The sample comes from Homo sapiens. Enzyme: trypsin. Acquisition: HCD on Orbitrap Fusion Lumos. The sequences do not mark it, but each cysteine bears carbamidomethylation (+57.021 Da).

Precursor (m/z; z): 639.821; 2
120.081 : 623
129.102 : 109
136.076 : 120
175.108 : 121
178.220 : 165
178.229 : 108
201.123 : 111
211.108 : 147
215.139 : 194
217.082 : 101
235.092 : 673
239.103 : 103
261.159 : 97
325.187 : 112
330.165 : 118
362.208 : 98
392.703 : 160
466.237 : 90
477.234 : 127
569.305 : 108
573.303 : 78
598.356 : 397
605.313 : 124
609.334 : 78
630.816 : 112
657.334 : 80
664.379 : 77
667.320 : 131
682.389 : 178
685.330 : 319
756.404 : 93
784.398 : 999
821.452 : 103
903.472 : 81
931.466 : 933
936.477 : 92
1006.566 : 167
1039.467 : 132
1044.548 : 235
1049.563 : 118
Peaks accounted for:
  235.09 y2
  685.33 b6
  784.40 b7
  392.70 b7^2
  931.47 b8
  466.24 b8^2
  1044.55 b9
  573.30 b10^2
  217.08 y2-18
  330.17 y3-18
  477.23 y4-18
  667.32 b6-18
  657.33 a6
  756.40 a7
  903.47 a8
  630.82 precursor-18^2
  201.12 int(LS)
  215.14 int(LT)
  261.16 int(FL)
  362.21 int(FLT)
  120.08 immonium F
Potential peptides:
1. HAELSFVFLTD [firm, 99%]
Molecular formula: C60H87N13O18; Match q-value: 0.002; Protein: Collagen alpha-2(VI) chain (COL6A2, P12110); Location: 939-949; Species: Homo sapiens; Neutral mass: 1277.627 Da; Cleavage: one end was not made by the enzyme